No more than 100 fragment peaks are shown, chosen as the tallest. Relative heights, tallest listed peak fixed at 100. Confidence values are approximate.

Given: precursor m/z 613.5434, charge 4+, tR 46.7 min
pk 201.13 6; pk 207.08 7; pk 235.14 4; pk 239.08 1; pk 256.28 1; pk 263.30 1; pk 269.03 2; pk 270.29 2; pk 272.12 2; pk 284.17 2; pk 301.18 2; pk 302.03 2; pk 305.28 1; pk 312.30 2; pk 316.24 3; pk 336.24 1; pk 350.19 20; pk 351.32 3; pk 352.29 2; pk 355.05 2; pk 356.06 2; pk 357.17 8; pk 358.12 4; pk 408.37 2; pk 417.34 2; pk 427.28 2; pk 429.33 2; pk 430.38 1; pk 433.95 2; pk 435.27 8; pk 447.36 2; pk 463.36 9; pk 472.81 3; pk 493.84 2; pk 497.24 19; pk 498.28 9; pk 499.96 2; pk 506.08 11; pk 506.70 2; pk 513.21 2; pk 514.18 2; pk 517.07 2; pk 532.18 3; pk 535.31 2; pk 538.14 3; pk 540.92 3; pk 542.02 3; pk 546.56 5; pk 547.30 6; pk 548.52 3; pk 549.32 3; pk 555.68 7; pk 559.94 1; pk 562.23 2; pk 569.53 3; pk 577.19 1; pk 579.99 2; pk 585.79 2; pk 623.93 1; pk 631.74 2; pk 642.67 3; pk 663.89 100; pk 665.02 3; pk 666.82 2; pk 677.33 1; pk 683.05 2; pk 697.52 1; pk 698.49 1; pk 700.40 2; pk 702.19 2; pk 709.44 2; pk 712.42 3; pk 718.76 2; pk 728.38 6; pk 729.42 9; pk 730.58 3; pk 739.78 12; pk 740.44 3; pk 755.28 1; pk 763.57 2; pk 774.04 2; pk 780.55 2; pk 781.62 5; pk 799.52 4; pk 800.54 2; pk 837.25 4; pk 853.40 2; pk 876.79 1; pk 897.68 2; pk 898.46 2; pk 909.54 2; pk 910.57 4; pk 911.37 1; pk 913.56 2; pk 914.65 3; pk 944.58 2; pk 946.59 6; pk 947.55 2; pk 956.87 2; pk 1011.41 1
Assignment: SFDIPPPPM(ox)DEKHPYYSSISK (30%); or ALASGAAASPTEPMAPGGPGGAEGPMAK (25%)
The fragments do not clearly separate these candidates.
Matched peaks (first sequence):
| m/z | ion |
|---|---|
| 235.14 | b2 |
| 350.19 | b3 |
| 351.32 | b3 13C |
| 463.36 | b4 |
| 663.89 | y17(3+) |
| 739.78 | y19(3+) |
| 946.59 | y16(2+) |

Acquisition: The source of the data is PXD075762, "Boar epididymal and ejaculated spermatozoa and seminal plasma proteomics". Origin (species): Sus scrofa domesticus. Sample conditions: strain: Pietrain; material: epididymal spermatozoa; health: mature fertile; fraction: gel band 19; extract: SDS extraction, SDS-PAGE in-gel tryptic digest. Digestion: trypsin. Peptides were fragmented with CID and the spectra were recorded on LTQ Orbitrap Velos. The fragment scans are low resolution (about ±0.5 m/z).